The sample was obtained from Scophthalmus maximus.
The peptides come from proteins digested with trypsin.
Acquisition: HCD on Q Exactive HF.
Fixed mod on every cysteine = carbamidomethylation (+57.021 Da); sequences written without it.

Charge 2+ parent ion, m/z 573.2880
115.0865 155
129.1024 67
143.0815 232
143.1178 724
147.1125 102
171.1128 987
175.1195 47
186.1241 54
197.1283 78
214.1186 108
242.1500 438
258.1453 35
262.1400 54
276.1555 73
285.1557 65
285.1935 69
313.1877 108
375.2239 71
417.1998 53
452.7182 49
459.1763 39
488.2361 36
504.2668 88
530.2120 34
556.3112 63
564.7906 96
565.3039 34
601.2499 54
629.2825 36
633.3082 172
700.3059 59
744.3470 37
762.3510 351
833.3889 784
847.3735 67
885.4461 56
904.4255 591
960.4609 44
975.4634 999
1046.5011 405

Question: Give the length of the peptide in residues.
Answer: It contains 11 residues.

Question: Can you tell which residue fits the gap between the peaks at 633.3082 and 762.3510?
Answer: Spacing 129.0428 -> glutamate (E), residue mass 129.0426.

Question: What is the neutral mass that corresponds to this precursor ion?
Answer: The value is 1144.561 Da, the product of (m/z − 1.00728) and 2.

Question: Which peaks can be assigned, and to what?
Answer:
ion	m/z
y1 +K	147.11
y2 +E	276.16
y3 +V	375.22
y4 +E	504.27
y5 +E	633.31
y6 +E	762.35
y7 +A	833.39
y7(2+)	417.20
y8 +A	904.43
y8(2+)	452.72
y9 +A	975.46
y9(2+)	488.24
y10 +A	1046.50
b2 +VA	171.11
b3 +A	242.15
b4 +A	313.19
y1-H2O	129.10
y2-H2O	258.15
y6-H2O	744.35
a2	143.12
a4	285.19
AA-CO internal	115.09
AA internal	143.08
AAA internal	214.12
AAAA internal	285.16

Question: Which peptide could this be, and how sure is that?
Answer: VAAAAEEEVEK
Probability correct: 0.99